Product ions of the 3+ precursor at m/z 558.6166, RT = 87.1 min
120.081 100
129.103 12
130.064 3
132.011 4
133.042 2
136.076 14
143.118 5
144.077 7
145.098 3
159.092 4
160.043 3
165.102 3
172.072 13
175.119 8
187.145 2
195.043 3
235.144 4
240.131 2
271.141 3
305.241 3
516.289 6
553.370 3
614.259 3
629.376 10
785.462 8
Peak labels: imm(F) 120.081, a2 144.077, b2 172.072, y1 175.119, b3 271.141, y4 516.289, b6 614.259, y5 629.376, y7 785.462
Peptide matches: {"[+57.0215]-GGVNDNFQGVLQNVR": "70%"}
Measured neutral mass: 1672.828 Da

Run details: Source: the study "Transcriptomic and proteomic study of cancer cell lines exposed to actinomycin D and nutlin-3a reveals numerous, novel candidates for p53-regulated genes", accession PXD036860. Source species: Homo sapiens. The study searches for new candidate p53-regulated genes using cancer cell lines exposed to p53-activating agents. For proteomics, A549 cells were left untreated or treated with actinomycin D plus nutlin-3a, and both cell lysates and conditioned serum-free medium (secretome) were analysed by label-free LC-MS/MS in triplicate. Sample details: strain: A549; time: 48 h; medium: DMEM + 10% FBS 24 h, then serum-free DMEM 24 h. Proteolytic enzyme: trypsin. Spectra were acquired by HCD fragmentation; the instrument was Q Exactive.